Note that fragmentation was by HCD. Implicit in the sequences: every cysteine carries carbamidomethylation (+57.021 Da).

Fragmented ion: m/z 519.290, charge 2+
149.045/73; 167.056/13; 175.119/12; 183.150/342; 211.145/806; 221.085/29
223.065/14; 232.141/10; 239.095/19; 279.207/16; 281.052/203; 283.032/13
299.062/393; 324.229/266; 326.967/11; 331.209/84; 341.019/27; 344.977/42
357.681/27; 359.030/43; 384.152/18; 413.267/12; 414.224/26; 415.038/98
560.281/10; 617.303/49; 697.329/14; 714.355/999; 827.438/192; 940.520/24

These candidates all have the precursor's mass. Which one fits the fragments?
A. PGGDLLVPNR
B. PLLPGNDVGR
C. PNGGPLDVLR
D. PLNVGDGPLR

PLLPGNDVGR (B).

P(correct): 0.99
Matched peaks: 714.355 (y7) | 211.145 (b2) | 183.150 (a2) | 324.229 (b3) | 827.438 (y8) | 331.209 (y3) | 617.303 (y6) | 357.681 (y7^2+) | 414.224 (y8^2+) | 940.520 (y9) | 384.152 (int. PGND) | 697.329 (y7-17) | 175.119 (y1) | 560.281 (y5) | 232.141 (y2)